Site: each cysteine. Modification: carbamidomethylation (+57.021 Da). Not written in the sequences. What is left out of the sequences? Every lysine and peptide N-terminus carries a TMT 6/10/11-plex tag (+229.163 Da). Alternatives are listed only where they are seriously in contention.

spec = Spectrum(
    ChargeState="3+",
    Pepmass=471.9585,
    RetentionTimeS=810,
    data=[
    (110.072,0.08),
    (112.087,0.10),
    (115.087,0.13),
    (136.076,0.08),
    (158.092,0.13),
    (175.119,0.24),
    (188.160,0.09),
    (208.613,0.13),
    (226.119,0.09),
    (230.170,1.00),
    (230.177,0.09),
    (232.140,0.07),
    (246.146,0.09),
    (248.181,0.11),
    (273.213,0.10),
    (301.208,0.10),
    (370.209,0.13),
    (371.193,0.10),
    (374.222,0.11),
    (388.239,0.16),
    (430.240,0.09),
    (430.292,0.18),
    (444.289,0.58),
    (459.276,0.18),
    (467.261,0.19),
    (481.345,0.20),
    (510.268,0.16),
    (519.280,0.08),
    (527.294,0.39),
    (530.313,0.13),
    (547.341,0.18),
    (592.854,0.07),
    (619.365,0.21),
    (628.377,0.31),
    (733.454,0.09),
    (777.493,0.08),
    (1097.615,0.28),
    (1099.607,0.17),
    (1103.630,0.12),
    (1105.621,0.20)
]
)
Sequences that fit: {"ASAAKPPTGR": 0.99}
Formula: C56[13C]8H110N16[15N]2O17
Precursor mass error: +2.2 ppm
Bond coverage: 8 of 9
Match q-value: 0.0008
Source protein: Protein cordon-bleu (COBL, O75128)
Taxon: Homo sapiens
Observed mass: 1412.854 Da
Stretches of unproven order: P7-T8
Fragment matches: 112.087 [imm R-17], 158.092 [y1-17], 175.119 [y1], 230.170 [intact tag], 232.140 [y2], 273.213 [a1], 301.208 [b1], 388.239 [b2], 430.240 [y4], 444.289 [b5^2], 459.276 [b3], 510.268 [y5-17], 527.294 [y5], 530.313 [b4]

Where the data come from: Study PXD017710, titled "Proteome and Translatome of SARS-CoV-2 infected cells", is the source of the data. The biological source of the sample is Homo sapiens. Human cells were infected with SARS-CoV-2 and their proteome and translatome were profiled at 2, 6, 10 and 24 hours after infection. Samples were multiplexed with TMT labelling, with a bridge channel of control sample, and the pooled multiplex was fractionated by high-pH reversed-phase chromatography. Experimental condition: run type: fraction series; material: cells; fraction: 6. Digestion was done with trypsin. Measured on Q Exactive HF (HCD).